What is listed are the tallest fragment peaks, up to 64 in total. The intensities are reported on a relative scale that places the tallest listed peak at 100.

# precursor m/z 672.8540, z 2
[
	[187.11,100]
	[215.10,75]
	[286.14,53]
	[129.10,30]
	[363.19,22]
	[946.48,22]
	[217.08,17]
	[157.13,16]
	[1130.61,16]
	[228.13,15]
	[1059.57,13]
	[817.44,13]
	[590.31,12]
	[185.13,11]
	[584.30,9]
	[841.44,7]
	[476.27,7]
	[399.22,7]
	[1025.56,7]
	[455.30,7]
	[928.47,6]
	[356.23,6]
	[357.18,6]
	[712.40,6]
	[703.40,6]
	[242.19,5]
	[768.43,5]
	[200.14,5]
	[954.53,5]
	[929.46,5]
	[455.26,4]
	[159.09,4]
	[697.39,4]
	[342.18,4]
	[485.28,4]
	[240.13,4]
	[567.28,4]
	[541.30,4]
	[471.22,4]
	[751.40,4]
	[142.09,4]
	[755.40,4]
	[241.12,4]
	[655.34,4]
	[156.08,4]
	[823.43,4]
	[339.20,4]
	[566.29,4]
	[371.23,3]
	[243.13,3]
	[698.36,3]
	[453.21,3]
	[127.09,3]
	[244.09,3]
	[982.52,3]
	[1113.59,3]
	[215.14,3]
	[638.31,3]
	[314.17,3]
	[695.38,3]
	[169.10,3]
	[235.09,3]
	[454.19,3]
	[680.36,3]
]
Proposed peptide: DVALENLNLKES - 99%
Modified residues: none | Chemical formula: C57H97N15O22 | Theoretical neutral mass: 1343.6933 Da | Matched intensity: 77% | Bonds covered: 9 of 11 | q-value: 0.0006 | Measured neutral mass: 1343.693 Da
Fragment matches: 157.13 internal AL-CO, 185.13 internal AL, 187.11 a2, 200.14 internal NL-CO, 215.10 b2, 215.14 internal LE-CO, 217.08 y2-H2O, 228.13 internal NL, 235.09 y2, 242.19 internal LK, 243.13 internal LE, 244.09 internal EN, 286.14 b3, 314.17 internal ALE, 342.18 internal NLN, 356.23 internal NLK, 357.18 internal LEN, 363.19 y3, 371.23 a4, 399.22 b4, 455.26 internal NLNL, 471.22 internal ENLN, 476.27 y4, 590.31 y5, 703.40 y6, 755.40 b7, 817.44 y7, 928.47 y8-H2O, 929.46 y8-NH3, 946.48 y8, 954.53 a9, 982.52 b9, 1059.57 y9, 1113.59 y10-NH3, 1130.61 y10

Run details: Protease: Asp-N. Fragmentation: HCD; instrument: Orbitrap Exploris 480.